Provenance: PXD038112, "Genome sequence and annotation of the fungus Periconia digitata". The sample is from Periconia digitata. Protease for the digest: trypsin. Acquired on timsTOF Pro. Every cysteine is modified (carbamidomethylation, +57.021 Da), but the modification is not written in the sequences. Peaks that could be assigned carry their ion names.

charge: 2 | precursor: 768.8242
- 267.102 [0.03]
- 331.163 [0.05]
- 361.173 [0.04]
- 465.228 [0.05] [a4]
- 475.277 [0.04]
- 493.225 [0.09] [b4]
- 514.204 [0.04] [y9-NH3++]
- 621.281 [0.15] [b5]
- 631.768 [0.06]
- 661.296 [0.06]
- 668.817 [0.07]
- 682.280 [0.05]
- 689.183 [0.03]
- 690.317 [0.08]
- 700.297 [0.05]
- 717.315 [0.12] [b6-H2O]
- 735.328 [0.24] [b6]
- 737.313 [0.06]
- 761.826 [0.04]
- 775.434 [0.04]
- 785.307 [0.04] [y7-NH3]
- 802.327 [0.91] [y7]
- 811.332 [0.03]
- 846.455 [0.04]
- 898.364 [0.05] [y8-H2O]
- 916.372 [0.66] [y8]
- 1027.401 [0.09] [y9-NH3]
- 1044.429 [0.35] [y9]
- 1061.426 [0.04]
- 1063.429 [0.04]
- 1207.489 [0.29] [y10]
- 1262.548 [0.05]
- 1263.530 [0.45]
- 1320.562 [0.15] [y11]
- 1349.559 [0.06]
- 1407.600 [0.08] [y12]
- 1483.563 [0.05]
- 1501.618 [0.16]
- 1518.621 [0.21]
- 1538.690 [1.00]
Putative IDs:
- ESLYQNPNDDGER	firm, 99%
Modifications: none | Formula: C62H93N19O27 | Share of listed intensity explained: 54% | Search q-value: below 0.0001 | Protein match: Polyketide synthase (PDIGIT_LOCUS13722, A0A9W4USX0) | Measured neutral mass: 1535.634 Da | Order not shown by the fragments: P7-R13